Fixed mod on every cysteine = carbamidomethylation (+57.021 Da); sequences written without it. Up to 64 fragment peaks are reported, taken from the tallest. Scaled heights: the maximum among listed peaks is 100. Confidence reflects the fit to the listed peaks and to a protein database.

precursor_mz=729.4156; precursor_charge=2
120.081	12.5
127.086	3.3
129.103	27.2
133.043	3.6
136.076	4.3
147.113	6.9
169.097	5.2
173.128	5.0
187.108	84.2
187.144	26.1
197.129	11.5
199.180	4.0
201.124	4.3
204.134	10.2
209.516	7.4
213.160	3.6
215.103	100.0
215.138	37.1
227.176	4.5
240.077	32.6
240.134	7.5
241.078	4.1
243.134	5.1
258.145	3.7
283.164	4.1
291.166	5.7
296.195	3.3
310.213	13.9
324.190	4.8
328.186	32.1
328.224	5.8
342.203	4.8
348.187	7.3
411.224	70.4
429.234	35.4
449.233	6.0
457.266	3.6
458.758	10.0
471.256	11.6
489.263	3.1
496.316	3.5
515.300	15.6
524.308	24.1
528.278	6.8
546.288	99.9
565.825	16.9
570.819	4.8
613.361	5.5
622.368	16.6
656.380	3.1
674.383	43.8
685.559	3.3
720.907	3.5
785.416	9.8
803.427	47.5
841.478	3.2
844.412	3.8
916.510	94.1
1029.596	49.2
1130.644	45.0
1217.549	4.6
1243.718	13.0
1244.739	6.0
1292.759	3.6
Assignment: no reliable match
Measured neutral mass: 1456.817 Da

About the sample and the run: The digest was prepared with trypsin. Precursors were fragmented using HCD; instrument: Q Exactive HF.